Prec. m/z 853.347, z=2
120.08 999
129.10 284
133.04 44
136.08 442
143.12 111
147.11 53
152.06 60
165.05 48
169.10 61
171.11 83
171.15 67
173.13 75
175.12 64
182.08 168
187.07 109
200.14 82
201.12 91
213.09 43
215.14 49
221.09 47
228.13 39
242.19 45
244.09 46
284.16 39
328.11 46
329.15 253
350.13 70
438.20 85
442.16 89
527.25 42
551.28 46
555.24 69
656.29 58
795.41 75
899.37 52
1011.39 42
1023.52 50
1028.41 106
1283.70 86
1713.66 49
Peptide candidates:
1) NPDDITNEEYGEFY - high, 99%
Elemental formula: C75H100N16O30; Calculated mass: 1704.6791 Da; Bond coverage: 7 of 13; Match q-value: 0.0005; Organism: Mus musculus; Precursor neutral mass: 1704.679 Da; Order not fixed by the main ion series: N1-D4, N7-E8, Y10-E12
Peaks accounted for: 120.08 -> immonium F, 136.08 -> immonium Y, 182.08 -> y1, 187.07 -> internal-GE, 213.09 -> internal-PD, 215.14 -> internal-IT, 221.09 -> internal-YG, 244.09 -> internal-NE, 328.11 -> internal-PDD, 329.15 -> y2, 350.13 -> internal-EYG, 442.16 -> b4, 527.25 -> a5, 555.24 -> b5, 656.29 -> b6, 899.37 -> b8, 1011.39 -> b9-NH3, 1028.41 -> b9

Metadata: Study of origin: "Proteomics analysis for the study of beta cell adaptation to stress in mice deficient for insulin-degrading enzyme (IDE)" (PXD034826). The sample was sourced from Mus musculus. The sample: strain: NOD; material: pancreatic islets. Digestion enzyme: trypsin. For these measurements the instrument was timsTOF. Fragment m/z values are singly charged equivalents where a charge could be assigned, and as recorded otherwise.